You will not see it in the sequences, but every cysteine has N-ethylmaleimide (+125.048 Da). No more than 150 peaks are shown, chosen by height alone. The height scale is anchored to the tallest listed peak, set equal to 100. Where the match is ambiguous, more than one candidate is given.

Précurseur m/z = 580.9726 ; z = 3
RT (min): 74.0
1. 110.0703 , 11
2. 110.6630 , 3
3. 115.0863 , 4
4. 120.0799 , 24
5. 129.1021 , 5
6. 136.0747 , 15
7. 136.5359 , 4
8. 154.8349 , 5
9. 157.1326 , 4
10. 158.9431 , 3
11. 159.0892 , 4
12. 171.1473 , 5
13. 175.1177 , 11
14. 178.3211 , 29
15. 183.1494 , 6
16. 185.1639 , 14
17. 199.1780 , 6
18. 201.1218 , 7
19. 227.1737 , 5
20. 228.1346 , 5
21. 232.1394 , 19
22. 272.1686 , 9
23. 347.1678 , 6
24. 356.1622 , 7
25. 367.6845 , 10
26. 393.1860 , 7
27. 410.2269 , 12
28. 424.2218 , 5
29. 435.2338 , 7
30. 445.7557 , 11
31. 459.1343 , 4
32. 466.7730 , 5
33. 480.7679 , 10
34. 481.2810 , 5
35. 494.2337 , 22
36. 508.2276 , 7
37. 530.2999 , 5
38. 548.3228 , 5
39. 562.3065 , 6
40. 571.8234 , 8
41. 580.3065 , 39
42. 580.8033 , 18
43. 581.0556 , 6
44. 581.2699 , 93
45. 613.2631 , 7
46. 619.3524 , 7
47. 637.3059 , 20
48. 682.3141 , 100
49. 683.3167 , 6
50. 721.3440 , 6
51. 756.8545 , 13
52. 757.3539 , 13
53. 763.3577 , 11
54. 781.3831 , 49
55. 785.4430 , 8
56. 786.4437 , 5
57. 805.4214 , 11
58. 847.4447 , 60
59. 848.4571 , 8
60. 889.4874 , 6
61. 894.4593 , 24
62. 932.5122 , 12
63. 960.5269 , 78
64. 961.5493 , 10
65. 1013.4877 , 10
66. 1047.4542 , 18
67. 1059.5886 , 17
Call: ASPHPFPILVTSFN[Deamidated]GR [99%]
Mods: deamidation on N14 | Elemental formula: C81H121N21O22 | Calculated mass: 1739.8995 Da | Precursor mass error: -2.0 ppm | Share of listed intensity explained: 53% | Cleavages seen: 10 of 15 | Order taken from the database: A1-H4, P5-F6, T11-S12
Peak assignments: y1 at 175.12; y2 at 232.14; y3 at 347.17; y4 at 494.23; y6 at 682.31; y7 at 781.38; y8 at 894.46; b4 at 393.19; b6 at 637.31; b7(2+) at 367.68; b8 at 847.44; b8(2+) at 424.22; b9 at 960.53; b9(2+) at 480.77; b10 at 1059.59; b10(2+) at 530.30; y7-H2O at 763.36; b11-H2O(2+) at 571.82; a3 at 228.13; int IL-CO at 199.18; int VT at 201.12; int IL at 227.17; immonium H at 110.07; immonium F at 120.08; y6+i at 683.32

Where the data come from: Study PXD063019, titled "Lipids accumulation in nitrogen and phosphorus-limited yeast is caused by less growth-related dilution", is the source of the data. Organisms in this study: Yarrowia lipolytica and Rhodotorula toruloides. Recorded for this sample: strain: IFO0880; material: cells; method: label-free data-dependent acquisition, Orbitrap Fusion Lumos. Proteolysis was carried out with trypsin. MS2 fragmentation method: HCD.